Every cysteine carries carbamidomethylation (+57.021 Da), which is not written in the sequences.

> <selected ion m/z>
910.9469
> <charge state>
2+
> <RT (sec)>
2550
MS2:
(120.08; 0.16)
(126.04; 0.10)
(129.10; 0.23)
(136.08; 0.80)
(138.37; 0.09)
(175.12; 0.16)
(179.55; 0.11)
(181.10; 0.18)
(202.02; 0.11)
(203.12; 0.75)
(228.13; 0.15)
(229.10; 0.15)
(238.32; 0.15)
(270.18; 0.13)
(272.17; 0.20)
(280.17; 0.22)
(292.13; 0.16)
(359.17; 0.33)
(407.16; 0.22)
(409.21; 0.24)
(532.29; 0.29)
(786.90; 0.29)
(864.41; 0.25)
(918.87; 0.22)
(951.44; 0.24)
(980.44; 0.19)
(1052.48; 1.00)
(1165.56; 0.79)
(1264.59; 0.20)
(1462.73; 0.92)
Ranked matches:
  MVQPTVITSMSNPYPR, 0.99
PTMs: none
Calculated monoisotopic mass: 1819.8961 Da
Intensity explained: 71%
Backbone bonds with an ion: 8 of 15
Protein match: Fos-related antigen 2 (FOSL2, P15408)
Taxon: Homo sapiens
Marked peaks:
mz,ion
175.12,y1
272.17,y2
532.29,y4
864.41,y7
951.44,y8
1052.48,y9
1165.56,y10
1462.73,y13
359.17,b3
786.90,y14-H2O²⁺
203.12,a2
228.13,internal VQ
407.16,internal TSMS
136.08,immonium Y

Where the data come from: The sample was taken from Homo sapiens. Fragmentation was carried out by HCD.